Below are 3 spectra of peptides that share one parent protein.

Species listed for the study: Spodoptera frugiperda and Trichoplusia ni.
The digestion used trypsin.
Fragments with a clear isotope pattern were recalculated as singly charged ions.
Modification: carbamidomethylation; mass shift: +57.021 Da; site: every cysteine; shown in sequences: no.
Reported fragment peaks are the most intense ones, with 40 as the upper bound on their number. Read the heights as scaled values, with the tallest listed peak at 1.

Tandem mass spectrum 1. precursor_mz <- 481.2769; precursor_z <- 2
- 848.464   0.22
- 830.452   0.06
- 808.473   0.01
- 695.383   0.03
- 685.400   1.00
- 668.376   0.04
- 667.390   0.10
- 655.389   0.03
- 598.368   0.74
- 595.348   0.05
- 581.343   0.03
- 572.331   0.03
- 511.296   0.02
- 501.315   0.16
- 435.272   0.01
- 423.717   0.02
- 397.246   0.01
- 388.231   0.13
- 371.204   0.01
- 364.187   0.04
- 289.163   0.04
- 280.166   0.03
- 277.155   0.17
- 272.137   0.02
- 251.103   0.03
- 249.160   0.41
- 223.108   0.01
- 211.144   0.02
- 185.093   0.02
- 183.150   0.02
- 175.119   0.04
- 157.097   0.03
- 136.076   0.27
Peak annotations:
mz,ion
175.119,y1
289.163,y2
388.231,y3
501.315,y4
598.368,y5
685.400,y6
848.464,y7
277.155,b2
364.187,b3
272.137,y2-NH3
371.204,y3-NH3
581.343,y5-NH3
667.390,y6-H2O
668.376,y6-NH3
830.452,y7-H2O
655.389,b6-H2O
249.160,a2
157.097,internal SP-CO
183.150,internal PL-CO
185.093,internal SP
211.144,internal PL
223.108,internal YS-CO
251.103,internal YS
397.246,internal SPLV
136.076,imm. Y
Proposed peptide: LYSPLVNR
Estimated confidence: 99%
Also possible: n/a

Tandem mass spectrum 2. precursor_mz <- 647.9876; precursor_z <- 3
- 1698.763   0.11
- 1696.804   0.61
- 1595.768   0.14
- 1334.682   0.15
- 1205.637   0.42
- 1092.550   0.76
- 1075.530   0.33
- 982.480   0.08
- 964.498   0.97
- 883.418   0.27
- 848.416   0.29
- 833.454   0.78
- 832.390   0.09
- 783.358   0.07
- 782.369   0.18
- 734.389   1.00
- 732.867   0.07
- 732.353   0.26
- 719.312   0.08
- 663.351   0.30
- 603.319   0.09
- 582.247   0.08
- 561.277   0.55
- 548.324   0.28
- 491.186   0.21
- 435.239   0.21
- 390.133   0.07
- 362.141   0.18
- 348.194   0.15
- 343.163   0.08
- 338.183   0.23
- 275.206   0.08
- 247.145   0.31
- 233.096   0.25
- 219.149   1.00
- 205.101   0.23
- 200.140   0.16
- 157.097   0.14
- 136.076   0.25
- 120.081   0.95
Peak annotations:
mz,ion
275.206,y2
435.239,y3
548.324,y4
663.351,y5
734.389,y6
833.454,y7
964.498,y8
1092.550,y9
1205.637,y10
603.319,y10++
1334.682,y11
732.353,y12++
848.416,y14++
247.145,b2
348.194,b3
1075.530,y9-NH3
719.312,b6-H2O
832.390,b7-H2O
219.149,a2
205.101,internal TM-CO
233.096,internal TM
362.141,internal TME
390.133,internal MEE
120.081,imm. F
Proposed peptide: VFTMEELQMVADLCKK
Estimated confidence: 99%
Also possible: n/a

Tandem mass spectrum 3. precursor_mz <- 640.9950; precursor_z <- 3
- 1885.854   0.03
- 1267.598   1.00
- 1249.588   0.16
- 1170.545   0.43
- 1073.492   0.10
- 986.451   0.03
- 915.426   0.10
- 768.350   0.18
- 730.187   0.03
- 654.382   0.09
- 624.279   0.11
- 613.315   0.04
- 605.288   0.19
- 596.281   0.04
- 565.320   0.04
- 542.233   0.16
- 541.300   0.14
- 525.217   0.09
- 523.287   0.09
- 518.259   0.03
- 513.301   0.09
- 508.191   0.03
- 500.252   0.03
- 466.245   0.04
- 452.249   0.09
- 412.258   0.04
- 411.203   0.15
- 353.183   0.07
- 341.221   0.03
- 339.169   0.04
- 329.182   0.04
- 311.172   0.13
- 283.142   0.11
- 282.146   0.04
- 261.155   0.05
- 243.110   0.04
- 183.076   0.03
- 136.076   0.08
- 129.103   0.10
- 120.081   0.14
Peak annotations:
mz,ion
261.155,y2
518.259,y4
605.288,y5
768.350,y6
915.426,y7
986.451,y8
1073.492,y9
1170.545,y10
1267.598,y11
541.300,b6
654.382,b7
129.103,y1-H2O
500.252,y4-H2O
1249.588,y11-H2O
183.076,b2-H2O
339.169,b4-H2O
452.249,b5-H2O
523.287,b6-H2O
513.301,a6
243.110,internal QN
282.146,internal PPS
341.221,internal AGVL
353.183,internal PPSA
120.081,imm. F
136.076,imm. Y
Proposed peptide: EAGVLAIPPSAFYSEQNK
Estimated confidence: 98%
Also possible: n/a

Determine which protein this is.
Kynurenine--oxoglutarate transaminase 3 isoform X1 (LOC113494548, A0A7E5VKD2, Trichoplusia ni).

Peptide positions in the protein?
LYSPLVNR (122-129), VFTMEELQMVADLCKK (232-247), EAGVLAIPPSAFYSEQNK (414-431).

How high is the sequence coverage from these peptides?
9% of the sequence (42 out of 465 residues).